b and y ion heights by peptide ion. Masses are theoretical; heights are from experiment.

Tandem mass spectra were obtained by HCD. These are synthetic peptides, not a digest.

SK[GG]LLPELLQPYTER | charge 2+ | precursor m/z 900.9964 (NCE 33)
1) 175.12; 3 <y1>
2) 330.18; 8 <b2>
3) 405.21; 1 <y3>
4) 443.26; 20 <b3>
5) 556.35; 15 <b4>
6) 623.33; 2 <y10 2+>
7) 665.33; 16 <y5>
8) 782.44; 1 <b6>
9) 793.38; 6 <y6>
10) 895.52; 1 <b7>
11) 906.47; 6 <y7>
12) 1019.55; 7 <y8>
13) 1136.67; 1 <b9>
14) 1148.59; 3 <y9>
15) 1245.65; 100 <y10>
16) 1358.73; 18 <y11>
17) 1471.82; 13 <y12>

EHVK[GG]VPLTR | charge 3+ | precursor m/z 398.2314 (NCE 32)
1) 175.12; 16 <y1>
2) 243.66; 20 <y4 2+>
3) 267.11; 22 <b2>
4) 276.17; 13 <y2>
5) 304.66; 2 <b4 2+>
6) 366.18; 17 <b3>
7) 389.25; 26 <y3>
8) 486.30; 100 <y4>
9) 585.37; 7 <y5>
10) 608.32; 6 <b4>
11) 707.38; 3 <b5>

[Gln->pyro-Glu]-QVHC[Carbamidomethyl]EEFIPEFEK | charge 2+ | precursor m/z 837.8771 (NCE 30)
1) 147.11; 13 <y1>
2) 276.16; 12 <y2>
3) 348.17; 40 <b3>
4) 423.22; 24 <y3>
5) 508.20; 16 <b4>
6) 552.27; 4 <y4>
7) 637.24; 16 <b5>
8) 649.32; 100 <y5>
9) 732.83; 18 <y11 2+>
10) 762.40; 8 <y6>
11) 766.28; 29 <b6>
12) 909.47; 5 <y7>
13) 913.35; 42 <b7>
14) 1026.43; 29 <b8>
15) 1038.51; 5 <y8>
16) 1167.56; 7 <y9>
17) 1252.53; 3 <b10>
18) 1327.59; 9 <y10>

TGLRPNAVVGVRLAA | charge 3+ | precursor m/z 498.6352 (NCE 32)
1) 159.08; 5 <b2>
2) 161.09; 2 <y2>
3) 272.16; 4 <b3>
4) 320.18; 5 <b6 2+>
5) 343.22; 2 <y7 2+>
6) 355.70; 28 <b7 2+>
7) 405.24; 4 <b8 2+>
8) 428.26; 6 <b4>
9) 430.28; 4 <y4>
10) 529.35; 10 <y5>
11) 586.37; 97 <y6>
12) 610.86; 2 <b12 2+>
13) 611.87; 4 <y12 2+>
14) 639.36; 13 <b6>
15) 667.41; 2 <b13 2+>
16) 668.41; 10 <y13 2+>
17) 685.44; 100 <y7>
18) 696.93; 14 <y14 2+>
19) 702.93; 2 <b14 2+>
20) 710.39; 84 <b7>
21) 809.46; 37 <b8>
22) 855.54; 1 <y9>

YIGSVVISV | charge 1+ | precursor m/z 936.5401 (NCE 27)
1) 205.12; 6 <y2>
2) 277.15; 13 <b2>
3) 318.20; 4 <y3>
4) 334.18; 10 <b3>
5) 417.27; 6 <y4>
6) 421.21; 15 <b4>
7) 520.28; 45 <b5>
8) 619.34; 100 <b6>
9) 660.39; 3 <y7>
10) 732.43; 36 <b7>
11) 773.48; 2 <y8>
12) 819.46; 10 <b8>

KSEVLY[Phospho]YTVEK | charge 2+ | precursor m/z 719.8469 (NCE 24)
1) 147.11; 36 <y1>
2) 216.13; 22 <b2>
3) 276.16; 43 <y2>
4) 345.18; 25 <b3>
5) 375.22; 13 <y3>
6) 444.25; 27 <b4>
7) 476.27; 11 <y4>
8) 557.33; 21 <b5>
9) 639.33; 17 <y5>
10) 800.36; 14 <b6>
11) 882.36; 36 <y6>
12) 963.42; 14 <b7>
13) 995.45; 65 <y7>
14) 1064.47; 15 <b8>
15) 1094.52; 50 <y8>
16) 1163.54; 44 <b9>
17) 1223.56; 26 <y9>
18) 1292.58; 61 <b10>
19) 1310.59; 100 <y10>

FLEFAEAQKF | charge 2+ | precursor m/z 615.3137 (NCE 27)
1) 166.09; 8 <y1>
2) 261.16; 92 <b2>
3) 294.18; 28 <y2>
4) 390.20; 41 <b3>
5) 420.72; 1 <y7 2+>
6) 422.24; 10 <y3>
7) 485.24; 2 <y8 2+>
8) 493.28; 21 <y4>
9) 532.77; 1 <b9 2+>
10) 537.27; 5 <b4>
11) 541.78; 3 <y9 2+>
12) 608.31; 5 <b5>
13) 622.32; 22 <y5>
14) 693.36; 35 <y6>
15) 737.35; 4 <b6>
16) 808.39; 4 <b7>
17) 840.43; 54 <y7>
18) 936.45; 4 <b8>
19) 969.47; 100 <y8>
20) 1082.55; 12 <y9>

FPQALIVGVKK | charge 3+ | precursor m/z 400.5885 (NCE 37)
1) 147.11; 24 <y1>
2) 187.64; 1 <y3 2+>
3) 216.15; 4 <y4 2+>
4) 245.13; 10 <b2>
5) 265.69; 6 <y5 2+>
6) 275.21; 76 <y2>
7) 373.19; 21 <b3>
8) 374.28; 12 <y3>
9) 431.30; 100 <y4>
10) 444.22; 64 <b4>
11) 530.37; 48 <y5>
12) 557.31; 24 <b5>
13) 643.45; 11 <y6>
14) 670.39; 3 <b6>
15) 756.53; 4 <y7>
16) 827.57; 6 <y8>
17) 955.63; 2 <y9>